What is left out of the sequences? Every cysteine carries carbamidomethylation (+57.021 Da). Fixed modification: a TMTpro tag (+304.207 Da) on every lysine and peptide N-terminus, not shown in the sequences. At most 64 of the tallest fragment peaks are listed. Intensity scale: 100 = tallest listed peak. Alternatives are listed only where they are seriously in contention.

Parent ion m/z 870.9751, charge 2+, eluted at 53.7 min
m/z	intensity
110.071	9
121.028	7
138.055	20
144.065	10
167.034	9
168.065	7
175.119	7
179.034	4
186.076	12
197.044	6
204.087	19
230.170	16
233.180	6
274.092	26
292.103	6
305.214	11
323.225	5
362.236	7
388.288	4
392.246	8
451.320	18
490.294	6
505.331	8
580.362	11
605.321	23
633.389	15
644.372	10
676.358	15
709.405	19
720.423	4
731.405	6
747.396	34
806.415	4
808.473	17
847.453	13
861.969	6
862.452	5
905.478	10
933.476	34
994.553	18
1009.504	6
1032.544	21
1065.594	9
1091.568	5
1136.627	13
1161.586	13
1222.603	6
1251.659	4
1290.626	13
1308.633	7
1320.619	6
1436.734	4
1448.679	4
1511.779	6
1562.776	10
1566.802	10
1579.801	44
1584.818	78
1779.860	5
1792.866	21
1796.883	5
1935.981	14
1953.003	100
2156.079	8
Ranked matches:
1) GQDAAWVEEK (0.99)
Calculated mass: 1739.9339 Da
Precursor error: +1.0 ppm
Matched intensity: 34%
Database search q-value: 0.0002
Organism: Rattus norvegicus
Residues whose order the peaks leave open: none
Interpreted peaks:
451.32,y_1 +K
580.36,y_2 +E
709.41,y_3 +E
808.47,y_4 +V
994.55,y_5 +W
1065.59,y_6 +A
1136.63,y_7 +A
1251.66,y_8 +D
362.24,b_1 +G
490.29,b_2 +Q
605.32,b_3 +D
676.36,b_4 +A
747.40,b_5 +A
933.48,b_6 +W
1032.54,b_7 +V
1161.59,b_8 +E
1290.63,b_9 +E
905.48,a_6
861.97,prec-H2O(2+)
305.21,intact tag

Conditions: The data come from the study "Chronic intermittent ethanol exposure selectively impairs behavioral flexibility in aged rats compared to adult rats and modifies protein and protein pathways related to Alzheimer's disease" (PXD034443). The origin of the sample is Rattus norvegicus. Sample details: material: hippocampus; time: young adult (8 weeks old at start); tmt mix: ethanol gavage and water gavage rats; fraction: 17. Protease used: trypsin. Mass spectrometer: Q Exactive HF.